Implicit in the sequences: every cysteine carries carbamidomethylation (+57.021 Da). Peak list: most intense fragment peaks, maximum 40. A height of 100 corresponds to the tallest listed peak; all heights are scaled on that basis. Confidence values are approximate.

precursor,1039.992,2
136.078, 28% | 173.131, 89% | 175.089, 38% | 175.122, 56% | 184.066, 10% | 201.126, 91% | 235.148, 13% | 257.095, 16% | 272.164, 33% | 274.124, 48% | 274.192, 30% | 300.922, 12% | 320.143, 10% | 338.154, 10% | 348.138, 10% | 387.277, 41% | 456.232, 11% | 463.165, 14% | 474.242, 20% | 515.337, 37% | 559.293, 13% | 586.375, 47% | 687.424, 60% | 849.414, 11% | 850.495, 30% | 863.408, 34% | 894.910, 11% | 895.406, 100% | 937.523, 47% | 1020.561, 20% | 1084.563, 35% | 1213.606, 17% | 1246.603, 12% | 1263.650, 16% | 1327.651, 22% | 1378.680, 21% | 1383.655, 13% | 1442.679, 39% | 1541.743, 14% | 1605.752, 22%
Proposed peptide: TVAW[Oxidation]YDNEM[Oxidation]SYTAQLVR, 0.90
Modified residues: oxidation on W4 and oxidation on M9
Formula: C91H135N23O31S
Intensity explained: 81%
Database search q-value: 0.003
Neutral mass: 2077.969 Da
Fragment ions:
y1 +R: 175.122
y2 +V: 274.192
y3 +L: 387.277
y4 +Q: 515.337
y5 +A: 586.375
y6 +T: 687.424
y7 +Y: 850.495
y8 +S: 937.523
y9 +M[Oxidation]: 1084.563
y10 +E: 1213.606
y11 +N: 1327.651
y12 +D: 1442.679
y13 +Y: 1605.752
b2 +TV: 201.126
b3 +A: 272.164
b4 +W[Oxidation]: 474.242
y9-CH4SO: 1020.561
y11-CH4SO: 1263.650
y12-CH4SO: 1378.680
y13-CH4SO: 1541.743
y14-H2O²⁺: 895.406
b4-H2O: 456.232
a2: 173.131
internal-AW[Oxidation]: 274.124
immonium Y: 136.078

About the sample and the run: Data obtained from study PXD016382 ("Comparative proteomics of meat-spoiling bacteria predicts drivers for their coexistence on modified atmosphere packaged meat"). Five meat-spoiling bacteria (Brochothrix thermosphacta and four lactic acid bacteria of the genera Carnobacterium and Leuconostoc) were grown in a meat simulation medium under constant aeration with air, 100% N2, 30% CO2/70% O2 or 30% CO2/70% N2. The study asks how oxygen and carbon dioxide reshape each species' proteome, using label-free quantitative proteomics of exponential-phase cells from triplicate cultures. Sample details: material: bacterial cells; medium: meat simulation medium; time: exponential growth phase. Digestion enzyme: trypsin. Mass spectrometer: Q Exactive HF-X. Fragmentation method: HCD.